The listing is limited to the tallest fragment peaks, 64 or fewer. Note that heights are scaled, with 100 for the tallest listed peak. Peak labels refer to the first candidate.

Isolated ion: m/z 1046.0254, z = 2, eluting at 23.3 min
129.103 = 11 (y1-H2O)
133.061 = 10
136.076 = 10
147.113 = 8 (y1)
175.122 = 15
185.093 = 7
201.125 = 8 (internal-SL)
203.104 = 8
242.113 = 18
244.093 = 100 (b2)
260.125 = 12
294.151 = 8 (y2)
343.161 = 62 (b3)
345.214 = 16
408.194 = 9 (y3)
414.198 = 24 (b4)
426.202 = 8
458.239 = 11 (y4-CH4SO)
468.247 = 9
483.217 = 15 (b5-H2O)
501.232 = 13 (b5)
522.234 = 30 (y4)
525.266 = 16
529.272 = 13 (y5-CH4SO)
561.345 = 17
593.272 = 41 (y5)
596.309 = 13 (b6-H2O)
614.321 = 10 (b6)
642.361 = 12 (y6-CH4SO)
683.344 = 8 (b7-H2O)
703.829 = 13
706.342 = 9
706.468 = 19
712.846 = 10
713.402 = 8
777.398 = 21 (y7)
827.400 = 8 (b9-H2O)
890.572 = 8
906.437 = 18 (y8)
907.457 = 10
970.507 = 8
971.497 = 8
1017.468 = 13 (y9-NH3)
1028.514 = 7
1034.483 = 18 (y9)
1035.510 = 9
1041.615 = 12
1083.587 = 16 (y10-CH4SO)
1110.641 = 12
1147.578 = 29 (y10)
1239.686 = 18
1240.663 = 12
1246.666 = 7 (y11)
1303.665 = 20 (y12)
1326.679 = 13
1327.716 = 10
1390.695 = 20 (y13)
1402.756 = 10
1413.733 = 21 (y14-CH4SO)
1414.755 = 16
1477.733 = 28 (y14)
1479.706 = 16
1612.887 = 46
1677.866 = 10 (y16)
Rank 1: DQVASLSSGVIQEALANNM[Oxidation]K - secure, 99%
Theoretical neutral mass: 2090.0314 Da
Error: +2.3 ppm
Backbone bonds with an ion: 17 of 19
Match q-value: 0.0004
Protein: Microtubule-actin cross-linking factor 1, isoforms 1/2/3/4 (Macf1, Q9QXZ0)
Protein's organism: Mus musculus
Precursor neutral mass: 2090.036 Da
Order not fixed by the main ion series: D1-Q2, A14-L15

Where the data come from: Derived from Mus musculus. Immunoprecipitation-mass spectrometry with an anti-ASC antibody was used to find proteins that interact with ASC during NLRP3 inflammasome stimulation. Wild-type and Asc knockout mouse bone marrow-derived macrophages were stimulated with LPS and ATP. The knockout IP serves as the background control. The sample: material: bone marrow-derived macrophages; genotype: Asc knockout; treatment: LPS plus ATP; dose: LPS 500 ng/mL, ATP 5 mM; extract: anti-ASC immunoprecipitation. Digestion of the proteins employed trypsin. Recorded with HCD fragmentation (instrument: Q Exactive HF).